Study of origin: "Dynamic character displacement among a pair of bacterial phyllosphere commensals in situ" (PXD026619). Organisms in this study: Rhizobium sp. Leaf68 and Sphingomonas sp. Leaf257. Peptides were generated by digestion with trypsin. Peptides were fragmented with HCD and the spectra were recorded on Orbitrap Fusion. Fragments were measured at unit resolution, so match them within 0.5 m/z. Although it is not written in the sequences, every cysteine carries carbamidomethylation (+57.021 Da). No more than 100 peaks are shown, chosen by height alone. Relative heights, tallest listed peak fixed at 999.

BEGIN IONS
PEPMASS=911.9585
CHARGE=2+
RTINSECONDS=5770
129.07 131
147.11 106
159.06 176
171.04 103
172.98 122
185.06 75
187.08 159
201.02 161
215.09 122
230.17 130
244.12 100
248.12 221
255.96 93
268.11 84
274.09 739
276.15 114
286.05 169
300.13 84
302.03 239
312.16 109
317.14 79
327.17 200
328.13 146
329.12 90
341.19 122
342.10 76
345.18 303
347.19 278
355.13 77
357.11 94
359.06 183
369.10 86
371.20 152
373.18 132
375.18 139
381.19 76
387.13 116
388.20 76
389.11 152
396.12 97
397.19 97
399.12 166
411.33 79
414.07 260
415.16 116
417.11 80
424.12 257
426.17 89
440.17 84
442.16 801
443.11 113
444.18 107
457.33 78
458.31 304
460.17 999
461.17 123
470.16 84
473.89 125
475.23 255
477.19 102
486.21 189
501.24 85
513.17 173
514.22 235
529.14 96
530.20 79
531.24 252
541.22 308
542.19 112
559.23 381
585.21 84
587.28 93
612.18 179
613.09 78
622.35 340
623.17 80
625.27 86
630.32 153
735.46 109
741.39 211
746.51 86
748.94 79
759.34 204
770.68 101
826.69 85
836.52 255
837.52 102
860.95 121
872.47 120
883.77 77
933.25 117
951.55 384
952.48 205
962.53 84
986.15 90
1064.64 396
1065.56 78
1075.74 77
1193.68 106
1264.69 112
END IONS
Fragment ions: 460.17 b5, 442.16 b5-18, 274.09 b3, 1064.64 y9, 951.55 y8, 559.23 b6, 622.35 y5, 541.22 b6-18, 458.31 y4-17, 345.18 b4, 347.19 y3, 475.23 y4, 836.52 y7, 531.24 a6, 248.12 y2, 741.39 b8-18, 952.48 y8 M+1, 759.34 b8, 327.17 b4-18, 612.18 b7-18, 159.06 b2, 630.32 b7, 129.07 y1-18, 230.17 y2-18, 461.17 b5 M+1, 872.47 b9, 443.11 b5-18 M+1, 542.19 b6-18 M+1, 1264.69 y11, 735.46 y6, 1193.68 y10, 147.11 y1, 837.52 y7 M+1, 623.17 y5 M+1, 317.14 a4, 613.09 b7-18 M+1, 1065.56 y9 M+1, 457.33 y4-18
Suggested sequence: TGDADVAEIDTLFQVTK
Probability correct: 99%
Modifications: none
Theoretical neutral mass: 1821.8996 Da
Error: +1.5 ppm
Bond coverage: 15 of 16
Measured neutral mass: 1821.902 Da